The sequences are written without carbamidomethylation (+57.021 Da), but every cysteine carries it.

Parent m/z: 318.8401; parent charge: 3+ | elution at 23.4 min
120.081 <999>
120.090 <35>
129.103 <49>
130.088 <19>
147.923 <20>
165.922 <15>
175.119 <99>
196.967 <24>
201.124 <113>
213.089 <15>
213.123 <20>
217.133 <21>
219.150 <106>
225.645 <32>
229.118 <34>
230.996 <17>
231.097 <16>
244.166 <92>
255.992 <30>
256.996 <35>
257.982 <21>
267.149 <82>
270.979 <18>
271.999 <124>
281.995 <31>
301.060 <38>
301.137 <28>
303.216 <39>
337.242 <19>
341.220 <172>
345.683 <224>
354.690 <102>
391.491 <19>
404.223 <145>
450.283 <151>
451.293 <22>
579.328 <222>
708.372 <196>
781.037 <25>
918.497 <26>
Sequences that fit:
- FVEEFKR, probability 99%
Monoisotopic mass: 953.4971 Da
Error: +1.5 ppm
Intensity explained: 71%
Backbone bonds with an ion: 6 of 6
Stretches of unproven order: none
Peak annotations: {"120.081": "immonium F", "175.119": "y1", "201.124": "internal VE-CO", "217.133": "y3-NH3(2+)", "219.150": "a2", "225.645": "y3(2+)", "229.118": "internal VE", "303.216": "y2", "345.683": "y5-H2O(2+)", "354.690": "y5(2+)", "404.223": "y6(2+)", "450.283": "y3", "579.328": "y4", "708.372": "y5"}

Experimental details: Organism of origin: Homo sapiens. Ions fragmented via HCD.